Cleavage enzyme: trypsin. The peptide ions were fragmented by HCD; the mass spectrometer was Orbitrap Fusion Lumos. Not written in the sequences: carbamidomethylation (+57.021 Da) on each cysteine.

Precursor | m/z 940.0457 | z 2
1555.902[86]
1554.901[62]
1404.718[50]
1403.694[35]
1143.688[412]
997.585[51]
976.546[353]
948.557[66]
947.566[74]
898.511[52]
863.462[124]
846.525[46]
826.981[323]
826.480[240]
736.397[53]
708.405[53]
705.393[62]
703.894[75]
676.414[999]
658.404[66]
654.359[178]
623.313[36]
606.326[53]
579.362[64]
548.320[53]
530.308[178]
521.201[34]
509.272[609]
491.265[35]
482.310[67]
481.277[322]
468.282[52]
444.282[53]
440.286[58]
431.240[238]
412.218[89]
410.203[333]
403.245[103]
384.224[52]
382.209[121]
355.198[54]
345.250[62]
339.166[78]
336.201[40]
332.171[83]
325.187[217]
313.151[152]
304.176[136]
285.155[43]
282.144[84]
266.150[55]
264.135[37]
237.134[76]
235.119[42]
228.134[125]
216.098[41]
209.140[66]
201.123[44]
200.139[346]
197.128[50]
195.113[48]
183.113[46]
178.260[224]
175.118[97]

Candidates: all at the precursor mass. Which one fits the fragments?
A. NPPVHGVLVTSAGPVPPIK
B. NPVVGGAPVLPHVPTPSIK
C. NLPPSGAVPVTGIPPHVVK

Option C, NLPPSGAVPVTGIPPHVVK. Totals of matched b and y ions: 0 for A, 1 for B and 13 for C.

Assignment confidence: 0.99
Annotation: internal VT-18 (183.113), internal PP (195.113), internal VP (197.128), a2 (200.139), internal VT (201.123), internal HV-28 (209.140), internal SGA (216.098), b2 (228.134), internal PH (235.119), internal HV (237.134), internal PPS-18 (264.135), internal PPS (282.144), internal PSGA (313.151), b3 (325.187), internal PPH (332.171), internal HVV (336.201), internal PPSG (339.166), y3 (345.250), internal PVTG (355.198), internal PPSGA (410.203), internal PSGAV (412.218), internal PPHV (431.240), internal PVTGI (468.282), a5 (481.277), y4 (482.310), b5-18 (491.265), b5 (509.272), internal PPHVV (530.308), y5 (579.362), y6 (676.414), a8 (708.405), b8 (736.397), y17^2 (826.480), y17^2+i (826.981), y8 (846.525), y9 (947.566), y11 (1143.688), y16 (1554.901), y16+i (1555.902)